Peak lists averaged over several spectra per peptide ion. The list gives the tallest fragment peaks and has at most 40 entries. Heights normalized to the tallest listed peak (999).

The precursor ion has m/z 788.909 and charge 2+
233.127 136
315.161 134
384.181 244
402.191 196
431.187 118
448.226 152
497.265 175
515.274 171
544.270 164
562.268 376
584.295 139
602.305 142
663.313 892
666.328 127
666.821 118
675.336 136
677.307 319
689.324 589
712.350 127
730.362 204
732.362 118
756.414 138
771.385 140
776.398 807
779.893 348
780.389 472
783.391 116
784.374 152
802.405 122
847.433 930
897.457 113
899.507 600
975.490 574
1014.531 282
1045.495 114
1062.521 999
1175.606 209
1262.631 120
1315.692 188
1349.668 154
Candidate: LNSSLSQALTNC(+57.02)LR
Probability: 0.99
Mods: carbamidomethylation on C12 | Formula: C64H113N21O23S | Monoisotopic mass: 1575.8039 Da | Intensity explained: 75% | Bonds covered: 11 of 13 | Order not fixed by the main ion series: C12-R14
Annotated peaks:
1062.521 y9
847.433 y7
663.313 y5
776.398 y6
975.490 y8
780.389 precursor-NH3++
562.268 y4
779.893 precursor-H2O++
384.181 b4-H2O
1175.606 y10
730.362 b7
402.191 b4
497.265 b5-H2O
515.274 b5
1349.668 y12
448.226 y3
784.374 b8-NH3
602.305 b6
584.295 b6-H2O
675.336 y12++
315.161 b3
712.350 b7-H2O
666.328 y12-H2O++
1262.631 y11
666.821 y12-NH3++
732.362 y13++
783.391 b8-H2O
1045.495 y9-NH3
897.457 b9-NH3

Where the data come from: The sample is from Zea mays. Fragmented by CID.